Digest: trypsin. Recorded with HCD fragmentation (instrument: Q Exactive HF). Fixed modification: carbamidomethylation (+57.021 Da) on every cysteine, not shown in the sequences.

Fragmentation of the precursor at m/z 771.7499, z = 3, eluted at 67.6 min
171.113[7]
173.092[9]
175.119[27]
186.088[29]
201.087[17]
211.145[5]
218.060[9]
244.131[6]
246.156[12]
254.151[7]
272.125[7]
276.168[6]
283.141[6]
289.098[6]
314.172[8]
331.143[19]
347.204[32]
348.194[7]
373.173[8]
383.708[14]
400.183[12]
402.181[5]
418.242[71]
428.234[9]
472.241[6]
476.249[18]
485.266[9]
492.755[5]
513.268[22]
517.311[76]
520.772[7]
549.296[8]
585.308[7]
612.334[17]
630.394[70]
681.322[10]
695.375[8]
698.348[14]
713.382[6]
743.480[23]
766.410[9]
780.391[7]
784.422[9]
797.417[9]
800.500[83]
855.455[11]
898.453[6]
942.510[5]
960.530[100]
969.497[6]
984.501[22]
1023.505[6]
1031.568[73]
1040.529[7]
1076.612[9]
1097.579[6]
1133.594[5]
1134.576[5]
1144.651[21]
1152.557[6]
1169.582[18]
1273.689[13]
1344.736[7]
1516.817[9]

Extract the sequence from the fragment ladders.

The precursor appears at m/z 771.7499 with charge 3+; its neutral mass is 2312.228 Da.

y-ion series, C-terminus onward, starting at 19.018 (water plus a proton):
y1 175.119: +156.101 = R
y2 246.156: +71.037 = A
y3 347.204: +101.048 = T
y4 418.242: +71.038 = A
y5 517.311: +99.069 = V
y6 630.394: +113.083 = L/I
y7 743.480: +113.086 = L/I
y8 800.500: +57.020 = G
y9 960.530: +160.030 = C(+57.02)
y10 1031.568: +71.038 = A
y11 1144.651: +113.083 = L/I
y12 1273.689: +129.038 = E
y13 1344.736: +71.047 = A
y15 1516.817: +172.081 = tentatively A + T, order unknown
From the final y ion to the whole peptide (MH+): 796.42 = an unread stretch

In the b series, reading runs from the N-terminus and begins at a proton (1.007):
b2 186.088: +185.081 = tentatively A + N, or G + Q, order unknown
b3 283.141: +97.053 = P
b? 698.348: +415.207 = an unread stretch
b? 797.417: +99.069 = V
b? 969.497: +172.080 = tentatively A + T, order unknown
b? 1169.582: +200.085 = tentatively A + E, order unknown

Combined: [185.081]P[415.207]V[172.080]AELACGLLVATAR. These steps give only the mass of each gap. L is written for L/I.

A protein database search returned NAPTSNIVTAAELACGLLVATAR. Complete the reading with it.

- NA: calculated 185.080, observed 185.081
- TSNI: calculated 415.207, observed 415.207
- TA: calculated 172.085, observed 172.080
The peptide's calculated mass is 2312.216 Da.

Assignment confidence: very high, 99%
Annotation:
175.12  y1 +R
246.16  y2 +A
347.20  y3 +T
418.24  y4 +A
517.31  y5 +V
630.39  y6 +L
743.48  y7 +L
800.50  y8 +G
960.53  y9 +C
1031.57  y10 +A
1144.65  y11 +L
1273.69  y12 +E
1344.74  y13 +A
1516.82  y15 +TA
186.09  b2 +NA
283.14  b3 +P
698.35  b7
797.42  b8 +V
969.50  b10 +TA
1169.58  b12 +AE
681.32  b7-NH3
780.39  b8-NH3
1023.51  b11-NH3
1152.56  b12-NH3
171.11  int GL
173.09  int TA
201.09  int AE
218.06  int CG
244.13  int TAA
272.13  int AAE
289.10  int ACG
314.17  int AEL
331.14  int CGL
373.17  int TAAE
400.18  int PTSN
402.18  int LACG
513.27  int PTSNI
612.33  int PTSNIV